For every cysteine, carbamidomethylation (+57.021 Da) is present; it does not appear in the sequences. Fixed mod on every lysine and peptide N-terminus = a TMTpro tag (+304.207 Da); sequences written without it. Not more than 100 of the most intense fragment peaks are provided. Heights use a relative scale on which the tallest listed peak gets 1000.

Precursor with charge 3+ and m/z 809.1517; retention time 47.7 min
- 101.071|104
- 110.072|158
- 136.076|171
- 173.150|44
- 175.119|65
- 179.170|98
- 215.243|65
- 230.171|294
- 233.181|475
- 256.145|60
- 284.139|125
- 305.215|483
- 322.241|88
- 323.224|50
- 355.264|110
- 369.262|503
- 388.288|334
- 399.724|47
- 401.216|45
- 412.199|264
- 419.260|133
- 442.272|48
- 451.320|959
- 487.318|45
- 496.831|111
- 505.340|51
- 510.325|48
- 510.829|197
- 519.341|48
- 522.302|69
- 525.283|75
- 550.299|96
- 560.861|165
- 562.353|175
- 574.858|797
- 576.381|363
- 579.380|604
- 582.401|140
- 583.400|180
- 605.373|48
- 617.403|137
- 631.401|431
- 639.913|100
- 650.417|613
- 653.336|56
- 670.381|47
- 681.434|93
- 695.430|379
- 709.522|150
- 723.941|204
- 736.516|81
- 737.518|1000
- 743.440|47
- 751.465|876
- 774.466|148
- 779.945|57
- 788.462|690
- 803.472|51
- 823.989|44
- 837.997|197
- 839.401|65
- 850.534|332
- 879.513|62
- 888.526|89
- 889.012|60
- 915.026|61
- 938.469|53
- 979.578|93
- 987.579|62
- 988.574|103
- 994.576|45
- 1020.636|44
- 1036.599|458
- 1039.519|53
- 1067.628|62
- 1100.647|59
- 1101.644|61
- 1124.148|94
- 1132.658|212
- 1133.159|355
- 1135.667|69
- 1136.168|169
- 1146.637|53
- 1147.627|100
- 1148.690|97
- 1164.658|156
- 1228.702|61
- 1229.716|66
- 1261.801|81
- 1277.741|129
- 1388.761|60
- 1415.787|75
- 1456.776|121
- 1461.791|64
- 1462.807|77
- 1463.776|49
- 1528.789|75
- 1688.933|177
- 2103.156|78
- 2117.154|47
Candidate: KPWQLQGEVTAQK
Chance of being right: 99%
Modifications: only the fixed ones
Intensity explained: 62%
Cleavages seen: 11 of 12
From protein: U3 small nucleolar ribonucleoprotein protein MPP10 (MPHOSPH10, O00566)
Protein positions: 382-394
Residues whose order the peaks leave open: P2-W3
Labelled peaks:
- b1, 737.518
- y1, 451.320
- y4, 751.465
- b4^2, 574.858
- b8^2, 788.462
- y3, 650.417
- y2, 579.380
- b1^2, 369.262
- intact tag, 305.215
- y7, 1036.599
- b5^2, 631.401
- b6^2, 695.430
- y5, 850.534
- internal PWQ, 412.199
- b7^2, 723.941
- b3^2, 510.829
- b9^2, 837.997
- y12, 1688.933
- y2-NH3, 562.353
- y8, 1164.658
- a1, 709.522
- y9, 1277.741
- internal PW, 284.139
- imm Q, 101.071
- y8-NH3, 1147.627
- y6, 979.578
- b10^2, 888.526
- b5, 1261.801
- internal PWQL, 525.283
- b10-H2O^2, 879.513
- b11-H2O^2, 915.026
- internal PW-CO, 256.145
- y10-NH3, 1388.761
- b8-NH3^2, 779.945
- y8-H2O, 1146.637
- p-NH3^3, 803.472

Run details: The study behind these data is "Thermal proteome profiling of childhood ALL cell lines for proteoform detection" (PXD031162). The sample was taken from Homo sapiens. Cells heated 3 min at 8 temperatures (41–63 °C), freeze-thaw lysis, soluble fraction digested with Lys-C/trypsin, TMTpro 16-plex labeled (two cell lines per set), HiRIEF fractionation (pI 3-10), nanoLC C18 on Q Exactive HF, DDA top5 HCD. Conditions of this sample: material: cells; health: childhood B cell precursor acute lymphoblastic leukemia; extract: soluble protein after heat treatment; fraction: 55. Protein cleavage by trypsin. Peptides were fragmented with HCD and the spectra were recorded on Q Exactive HF.